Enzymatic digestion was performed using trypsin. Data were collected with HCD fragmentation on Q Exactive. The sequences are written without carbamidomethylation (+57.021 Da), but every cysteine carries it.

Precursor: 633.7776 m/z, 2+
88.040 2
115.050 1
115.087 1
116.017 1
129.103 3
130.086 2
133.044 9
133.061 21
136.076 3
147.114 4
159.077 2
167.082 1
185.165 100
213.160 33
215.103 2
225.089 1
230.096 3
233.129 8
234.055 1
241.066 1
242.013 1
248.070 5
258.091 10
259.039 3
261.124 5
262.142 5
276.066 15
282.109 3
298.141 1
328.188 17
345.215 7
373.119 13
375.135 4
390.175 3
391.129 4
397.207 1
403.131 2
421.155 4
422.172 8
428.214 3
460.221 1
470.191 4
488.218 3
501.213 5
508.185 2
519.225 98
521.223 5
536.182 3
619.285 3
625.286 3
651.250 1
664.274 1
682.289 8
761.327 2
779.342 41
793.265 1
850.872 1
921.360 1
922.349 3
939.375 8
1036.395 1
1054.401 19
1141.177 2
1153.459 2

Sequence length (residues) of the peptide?
A total of 10 residues.

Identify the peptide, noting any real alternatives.
* LVDCPYPCDK 0.99

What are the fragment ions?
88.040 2 imm(D)
115.050 1 ?
115.087 1 ?
116.017 1 ?
129.103 3 y1-H2O
130.086 2 y1-NH3
133.044 9 imm(C(cam))
133.061 21 ?
136.076 3 imm(Y)
147.114 4 y1
159.077 2 ?
167.082 1 ?
185.165 100 a2
213.160 33 b2
215.103 2 int(VD)
225.089 1 ?
230.096 3 int(CP-CO)
233.129 8 int(PY-CO)
234.055 1 ?
241.066 1 ?
242.013 1 ?
248.070 5 int(DC-CO)
258.091 10 int(CP)
259.039 3 ?
261.124 5 int(PY)
262.142 5 y2
276.066 15 int(DC)
282.109 3 ?
298.141 1 ?
328.188 17 b3
345.215 7 ?
373.119 13 int(DCP)
375.135 4 int(VDC)
390.175 3 y6^2
391.129 4 ?
397.207 1 ?
403.131 2 ?
421.155 4 int(CPY)
422.172 8 y3
428.214 3 ?
460.221 1 a4
470.191 4 y7^2
488.218 3 b4
501.213 5 y4-H2O
508.185 2 ?
519.225 98 y4
521.223 5 ?
536.182 3 int(DCPY)
619.285 3 ?
625.286 3 ?
651.250 1 ?
664.274 1 y5-H2O
682.289 8 y5
761.327 2 y6-H2O
779.342 41 y6
793.265 1 ?
850.872 1 ?
921.360 1 y7-H2O
922.349 3 y7-NH3
939.375 8 y7
1036.395 1 y8-H2O
1054.401 19 y8
1141.177 2 ?
1153.459 2 y9

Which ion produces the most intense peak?
m/z 185.165 = a2; the first 2 residues (LV), charge 1+, minus CO.